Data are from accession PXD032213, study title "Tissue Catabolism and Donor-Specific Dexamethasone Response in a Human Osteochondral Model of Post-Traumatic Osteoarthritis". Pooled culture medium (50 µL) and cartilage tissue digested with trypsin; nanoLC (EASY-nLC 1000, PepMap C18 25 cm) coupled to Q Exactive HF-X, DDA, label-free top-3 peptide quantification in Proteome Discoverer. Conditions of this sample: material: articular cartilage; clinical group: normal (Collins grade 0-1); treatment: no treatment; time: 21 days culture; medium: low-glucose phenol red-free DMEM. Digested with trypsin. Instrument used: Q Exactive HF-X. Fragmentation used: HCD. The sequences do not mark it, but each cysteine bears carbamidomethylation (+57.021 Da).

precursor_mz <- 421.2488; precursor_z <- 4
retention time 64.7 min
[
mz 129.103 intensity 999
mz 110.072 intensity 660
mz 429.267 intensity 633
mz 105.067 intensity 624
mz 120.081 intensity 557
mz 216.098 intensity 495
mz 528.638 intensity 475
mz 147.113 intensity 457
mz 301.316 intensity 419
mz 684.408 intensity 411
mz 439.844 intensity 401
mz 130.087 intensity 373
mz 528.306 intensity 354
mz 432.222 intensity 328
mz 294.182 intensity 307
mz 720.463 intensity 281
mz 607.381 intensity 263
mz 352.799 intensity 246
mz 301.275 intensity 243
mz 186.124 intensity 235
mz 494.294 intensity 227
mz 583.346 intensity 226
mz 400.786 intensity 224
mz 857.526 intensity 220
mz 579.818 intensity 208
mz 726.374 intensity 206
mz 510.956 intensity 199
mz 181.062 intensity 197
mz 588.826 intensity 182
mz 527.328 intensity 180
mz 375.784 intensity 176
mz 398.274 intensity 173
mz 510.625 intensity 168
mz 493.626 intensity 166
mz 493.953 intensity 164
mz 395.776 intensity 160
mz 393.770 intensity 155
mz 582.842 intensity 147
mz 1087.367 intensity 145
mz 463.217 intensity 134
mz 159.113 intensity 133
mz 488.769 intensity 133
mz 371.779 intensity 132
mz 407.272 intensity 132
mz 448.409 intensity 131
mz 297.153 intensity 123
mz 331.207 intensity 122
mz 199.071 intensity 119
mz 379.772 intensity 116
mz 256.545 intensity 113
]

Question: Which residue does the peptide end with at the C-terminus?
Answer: Lysine, symbol K.

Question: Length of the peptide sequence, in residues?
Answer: The peptide is 15 residues long.

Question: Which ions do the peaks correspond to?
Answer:
110.072	H immonium
120.081	F immonium
129.103	y(1)-H2O
130.087	y(1)-NH3
147.113	y(1)
159.113	a(2)
186.124	int(GK)
216.098	int(SQ)
294.182	y(2)
297.153	b(3)-H2O
407.272	y(3)
429.267	y(7) 2+
494.294	y(4)
527.328	y(9) 2+
528.306	y(14) 3+
528.638	y(14) 3+ iso1
582.842	y(10)-H2O 2+
607.381	y(5)
684.408	y(12) 2+
720.463	y(6)
726.374	b(7)
857.526	y(7)

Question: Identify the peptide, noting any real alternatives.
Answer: VSQGKEPVHLLSLFK
Certainty: very strong

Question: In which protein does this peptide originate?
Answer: Scinderin (SCIN, Q9Y6U3), residues 473 to 487.